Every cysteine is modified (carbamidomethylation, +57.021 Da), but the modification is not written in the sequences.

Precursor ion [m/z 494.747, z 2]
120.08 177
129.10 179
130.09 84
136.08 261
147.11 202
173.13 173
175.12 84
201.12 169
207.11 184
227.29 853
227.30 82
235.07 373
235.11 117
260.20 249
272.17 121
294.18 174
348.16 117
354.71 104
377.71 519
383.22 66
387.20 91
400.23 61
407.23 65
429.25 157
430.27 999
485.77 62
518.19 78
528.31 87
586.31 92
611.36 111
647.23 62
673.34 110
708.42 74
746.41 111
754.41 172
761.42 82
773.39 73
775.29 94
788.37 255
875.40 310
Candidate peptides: {"LSDSWQPR": "99%"}
Modified residues: none
Calculated monoisotopic mass: 987.4774 Da
Matched intensity: 18%
Backbone bonds with an ion: 7 of 7
Protein's organism: Homo sapiens
Order not shown by the fragments: none
Explained peaks:
173.13 a2
175.12 y1
201.12 b2
272.17 y2
400.23 y3
586.31 y4
673.34 y5
788.37 y6
875.40 y7

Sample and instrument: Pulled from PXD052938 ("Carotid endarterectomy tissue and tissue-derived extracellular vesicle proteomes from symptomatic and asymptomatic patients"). Sample species: Homo sapiens. Protease used: trypsin. Tandem mass spectra were obtained on Orbitrap Exploris 480 by means of HCD fragmentation.